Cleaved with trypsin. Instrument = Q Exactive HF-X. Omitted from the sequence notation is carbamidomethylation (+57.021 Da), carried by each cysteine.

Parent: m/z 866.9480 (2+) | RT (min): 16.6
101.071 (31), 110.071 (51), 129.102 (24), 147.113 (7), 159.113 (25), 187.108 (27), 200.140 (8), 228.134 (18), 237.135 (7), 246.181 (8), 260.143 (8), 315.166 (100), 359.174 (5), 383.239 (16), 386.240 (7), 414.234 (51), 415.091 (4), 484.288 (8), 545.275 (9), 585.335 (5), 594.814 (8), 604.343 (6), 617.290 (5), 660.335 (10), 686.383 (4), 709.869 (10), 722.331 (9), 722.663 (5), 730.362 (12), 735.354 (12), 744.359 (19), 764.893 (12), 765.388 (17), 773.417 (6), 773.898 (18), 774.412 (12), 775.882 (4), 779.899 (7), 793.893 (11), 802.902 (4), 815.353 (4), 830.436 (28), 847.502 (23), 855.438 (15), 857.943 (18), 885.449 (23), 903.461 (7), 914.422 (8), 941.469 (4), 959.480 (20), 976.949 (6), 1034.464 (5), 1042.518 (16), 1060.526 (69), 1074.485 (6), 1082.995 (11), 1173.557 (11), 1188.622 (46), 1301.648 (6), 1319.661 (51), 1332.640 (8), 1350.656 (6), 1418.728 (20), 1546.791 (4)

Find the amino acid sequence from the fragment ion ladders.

The precursor sits at m/z 866.9480 with charge 2+, so the neutral mass is 1731.881 Da.

From the C-terminus, the y series, with water plus one proton (19.018) as its origin:
y1 147.113: +128.095 = K
y2 246.181: +99.068 = V
y3 383.239: +137.058 = H
y4 484.288: +101.049 = T
y5 585.335: +101.047 = T
y6 686.383: +101.048 = T
y7 773.417: +87.034 = S
y8 830.436: +57.019 = G
y9 959.480: +129.044 = E
y10 1060.526: +101.046 = T
y11 1188.622: +128.096 = K
y12 1319.661: +131.039 = M
y13 1418.728: +99.067 = V
y14 1546.791: +128.063 = Q
Remaining mass between the last y ion and MH+: 186.10 = tentatively W, or S + V, order unknown

b series, read from the N-terminus, starting from a proton (1.007):
b2 187.108: +186.101 = tentatively S + V, order unknown
b3 315.166: +128.058 = Q
b4 414.234: +99.068 = V
b5 545.275: +131.041 = M
b7 774.412: +229.137 = tentatively K + T, order unknown
b8 903.461: +129.049 = E
b 1350.656: +447.195 = a gap, left open
Gap from the last b ion to MH+ - H2O: 364.22 = a gap, left open

These steps get as far as [gap 186.101]QVMKTEGSTTTHVK, leaving the gaps open.

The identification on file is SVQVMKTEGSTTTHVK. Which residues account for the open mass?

- SV: calculated 186.100, observed 186.101
Peptide mass: 1731.883 Da (calculated).

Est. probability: 0.99
Fragment ions: y1 = 147.113 | y2 = 246.181 | y3 = 383.239 | y4 = 484.288 | y5 = 585.335 | y6 = 686.383 | y7 = 773.417 | y8 = 830.436 | y9 = 959.480 | y10 = 1060.526 | y11 = 1188.622 | y11++ = 594.814 | y12 = 1319.661 | y12++ = 660.335 | y13 = 1418.728 | y13++ = 709.869 | y14 = 1546.791 | y14++ = 773.898 | b2 = 187.108 | b3 = 315.166 | b4 = 414.234 | b5 = 545.275 | b7 = 774.412 | b8 = 903.461 | b13 = 1350.656 | b14++ = 744.359 | b15++ = 793.893 | y1-H2O = 129.102 | y9-H2O = 941.469 | y10-H2O = 1042.518 | y12-H2O = 1301.648 | y14-H2O++ = 764.893 | y14-NH3++ = 765.388 | b8-H2O = 885.449 | b13-H2O = 1332.640 | b14-H2O++ = 735.354 | a2 = 159.113 | a4 = 386.240 | prec-H2O++ = 857.943 | internal VQ-CO = 200.140 | internal VQ = 228.134 | internal HV = 237.135 | internal MK = 260.143 | internal QVM = 359.174 | imm(Q) = 101.071 | imm(H) = 110.071